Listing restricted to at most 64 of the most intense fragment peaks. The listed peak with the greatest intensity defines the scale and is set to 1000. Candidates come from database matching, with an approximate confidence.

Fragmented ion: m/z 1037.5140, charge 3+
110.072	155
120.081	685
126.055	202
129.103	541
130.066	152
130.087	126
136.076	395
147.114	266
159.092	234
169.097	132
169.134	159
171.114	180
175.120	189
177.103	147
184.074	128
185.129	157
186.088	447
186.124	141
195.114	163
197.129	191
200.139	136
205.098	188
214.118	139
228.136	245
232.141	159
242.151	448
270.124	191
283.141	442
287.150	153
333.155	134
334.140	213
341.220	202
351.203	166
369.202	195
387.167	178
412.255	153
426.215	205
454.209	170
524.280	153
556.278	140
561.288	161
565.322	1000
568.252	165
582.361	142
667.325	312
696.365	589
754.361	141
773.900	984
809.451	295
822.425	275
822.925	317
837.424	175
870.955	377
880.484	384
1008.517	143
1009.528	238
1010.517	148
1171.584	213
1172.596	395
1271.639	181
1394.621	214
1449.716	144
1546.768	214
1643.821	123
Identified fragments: 175.120 y1 +R | 232.141 y2 +G | 369.202 y3 +H | 565.322 y5 +PV | 696.365 y6 +M | 809.451 y7 +I | 880.484 y8 +A | 1009.528 y9 +Q[Deamidated] | 1172.596 y10 +Y | 454.209 b4-NH3 | 568.252 b5-NH3 | 667.325 b6-NH3 | 287.150 a2 | 283.141 PAN internal | 341.220 LQV internal | 110.072 immonium H | 136.076 immonium Y | 159.092 immonium W
Best match: QWGVNVQC[Carbamidomethyl]LSGSPANLQVYQ[Deamidated]AIMPVHGR
Confidence: 90%
Molecular formula: C136H212N40O40S2
Error: -0.8 ppm
Explained intensity: 35%
Cleavages seen: 9 of 27
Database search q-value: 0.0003
Neutral mass: 3109.520 Da
Residues the ladder does not order: Q1-V18, P24-V25

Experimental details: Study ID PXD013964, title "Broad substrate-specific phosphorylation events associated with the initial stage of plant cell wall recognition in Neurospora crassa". The sample was obtained from Neurospora crassa. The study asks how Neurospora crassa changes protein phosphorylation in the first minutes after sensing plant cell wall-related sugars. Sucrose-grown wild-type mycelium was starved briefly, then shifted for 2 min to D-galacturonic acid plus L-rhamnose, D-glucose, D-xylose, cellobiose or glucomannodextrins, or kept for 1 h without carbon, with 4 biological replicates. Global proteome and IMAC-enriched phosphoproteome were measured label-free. Conditions of this sample: strain: FGSC 2489; genotype: wild type; medium: Vogel's salts, pre-grown on 2% sucrose; treatment: cellobiose; dose: 0.5%; time: 2 minute. Digestion: trypsin. The instrument in this experiment was Q Exactive.